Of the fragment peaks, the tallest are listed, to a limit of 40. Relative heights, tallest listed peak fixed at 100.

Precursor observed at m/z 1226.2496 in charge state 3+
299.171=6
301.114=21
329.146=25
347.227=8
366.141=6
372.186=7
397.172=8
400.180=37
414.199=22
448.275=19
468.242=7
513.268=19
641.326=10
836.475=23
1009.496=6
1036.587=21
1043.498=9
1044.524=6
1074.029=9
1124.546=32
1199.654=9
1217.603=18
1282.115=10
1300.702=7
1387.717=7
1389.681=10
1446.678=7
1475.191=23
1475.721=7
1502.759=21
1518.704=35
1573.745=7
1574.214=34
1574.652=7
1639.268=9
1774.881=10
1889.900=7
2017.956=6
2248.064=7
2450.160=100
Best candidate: VDNALQSGNSQESVTEQDSK[+57.0215]DSTYSLSSTLTLSK [favoured] / VDNALQSGNSQESVTEQD[+57.0215]SKDSTYSLSSTLTLSK [outside chance]
Neutral mass: 3675.727 Da
Fragment annotation under the best match: 347.23 y3, 448.28 y4, 836.48 y8, 1036.59 y10, 1199.65 y11, 1300.70 y12, 1387.72 y13, 1502.76 y14, 1774.88 y16, 1889.90 y17, 2017.96 y18, 1009.50 y18^2+, 1074.03 y19^2+, 2248.06 y20, 1124.55 y20^2+, 1217.60 y22^2+, 1282.12 y23^2+, 1389.68 y25^2+, 1446.68 y26^2+, 1475.19 y27^2+, 1518.70 y28^2+, 1639.27 y30^2+, 329.15 b3, 400.18 b4, 513.27 b5, 641.33 b6, 1573.75 y29-18^2+, 1574.21 y29-17^2+, 372.19 a4, 299.17 NAL internal, 301.11 DNA internal, 414.20 DNAL internal

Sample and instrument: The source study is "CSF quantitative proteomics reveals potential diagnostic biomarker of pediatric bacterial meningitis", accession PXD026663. Sample organism: Homo sapiens. Label-free proteomics of cerebrospinal fluid from children with bacterial meningitis, viral meningitis and non-infected hospital controls. The aim is to find proteins that distinguish bacterial meningitis from the other groups as diagnostic biomarkers. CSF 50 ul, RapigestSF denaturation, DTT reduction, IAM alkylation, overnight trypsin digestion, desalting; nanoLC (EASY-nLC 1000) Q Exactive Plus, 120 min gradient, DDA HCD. Cleavage enzyme: trypsin. Charge deconvolution was applied to those fragments whose charge was readable.